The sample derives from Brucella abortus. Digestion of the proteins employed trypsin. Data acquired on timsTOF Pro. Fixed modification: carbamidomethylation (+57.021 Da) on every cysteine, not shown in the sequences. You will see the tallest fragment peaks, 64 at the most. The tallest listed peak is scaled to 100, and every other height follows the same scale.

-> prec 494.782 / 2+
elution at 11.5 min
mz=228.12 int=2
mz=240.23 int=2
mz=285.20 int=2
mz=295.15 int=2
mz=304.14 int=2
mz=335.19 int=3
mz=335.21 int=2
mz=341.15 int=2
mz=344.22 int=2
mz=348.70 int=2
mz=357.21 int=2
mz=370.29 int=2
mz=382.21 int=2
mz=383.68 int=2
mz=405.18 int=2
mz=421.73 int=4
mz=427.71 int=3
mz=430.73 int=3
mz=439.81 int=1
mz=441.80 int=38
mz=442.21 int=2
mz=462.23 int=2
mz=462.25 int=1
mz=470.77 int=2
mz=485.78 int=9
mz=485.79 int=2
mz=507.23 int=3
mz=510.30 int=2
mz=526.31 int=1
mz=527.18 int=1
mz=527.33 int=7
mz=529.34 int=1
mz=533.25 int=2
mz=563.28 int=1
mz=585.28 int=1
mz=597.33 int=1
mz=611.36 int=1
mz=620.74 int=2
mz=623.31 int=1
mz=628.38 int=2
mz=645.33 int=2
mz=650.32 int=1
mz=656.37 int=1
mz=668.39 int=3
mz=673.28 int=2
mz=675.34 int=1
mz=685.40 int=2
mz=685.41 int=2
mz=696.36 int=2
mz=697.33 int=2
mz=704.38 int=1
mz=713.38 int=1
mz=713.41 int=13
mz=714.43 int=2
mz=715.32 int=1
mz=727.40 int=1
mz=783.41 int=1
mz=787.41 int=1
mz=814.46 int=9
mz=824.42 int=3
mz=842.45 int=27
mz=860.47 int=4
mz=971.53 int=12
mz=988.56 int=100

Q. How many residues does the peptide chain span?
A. Length: 7 residues.

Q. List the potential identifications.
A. KRLEWEK
Conf.: 0.90

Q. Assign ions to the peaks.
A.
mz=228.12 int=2 n/a
mz=240.23 int=2 n/a
mz=285.20 int=2 b2+
mz=295.15 int=2 n/a
mz=304.14 int=2 n/a
mz=335.19 int=3 n/a
mz=335.21 int=2 n/a
mz=341.15 int=2 n/a
mz=344.22 int=2 n/a
mz=348.70 int=2 b5-NH3++
mz=357.21 int=2 b5++
mz=370.29 int=2 a3+
mz=382.21 int=2 n/a
mz=383.68 int=2 n/a
mz=405.18 int=2 n/a
mz=421.73 int=4 b6++
mz=427.71 int=3 n/a
mz=430.73 int=3 y6++
mz=439.81 int=1 n/a
mz=441.80 int=38 n/a
mz=442.21 int=2 n/a
mz=462.23 int=2 y3+
mz=462.25 int=1 n/a
mz=470.77 int=2 n/a
mz=485.78 int=9 prec-H2O++
mz=485.79 int=2 n/a
mz=507.23 int=3 n/a
mz=510.30 int=2 b4-NH3+
mz=526.31 int=1 n/a
mz=527.18 int=1 n/a
mz=527.33 int=7 b4+
mz=529.34 int=1 n/a
mz=533.25 int=2 n/a
mz=563.28 int=1 n/a
mz=585.28 int=1 n/a
mz=597.33 int=1 n/a
mz=611.36 int=1 n/a
mz=620.74 int=2 n/a
mz=623.31 int=1 n/a
mz=628.38 int=2 n/a
mz=645.33 int=2 n/a
mz=650.32 int=1 n/a
mz=656.37 int=1 n/a
mz=668.39 int=3 n/a
mz=673.28 int=2 n/a
mz=675.34 int=1 n/a
mz=685.40 int=2 n/a
mz=685.41 int=2 a5+
mz=696.36 int=2 n/a
mz=697.33 int=2 n/a
mz=704.38 int=1 n/a
mz=713.38 int=1 n/a
mz=713.41 int=13 b5+
mz=714.43 int=2 n/a
mz=715.32 int=1 n/a
mz=727.40 int=1 n/a
mz=783.41 int=1 n/a
mz=787.41 int=1 n/a
mz=814.46 int=9 a6+
mz=824.42 int=3 n/a
mz=842.45 int=27 b6+
mz=860.47 int=4 y6+
mz=971.53 int=12 n/a
mz=988.56 int=100 prec+

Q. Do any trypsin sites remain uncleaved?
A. Missed after K1 and R2; count 2.

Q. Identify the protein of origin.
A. Transketolase (tkt, Q57BF3), residues 303 to 309.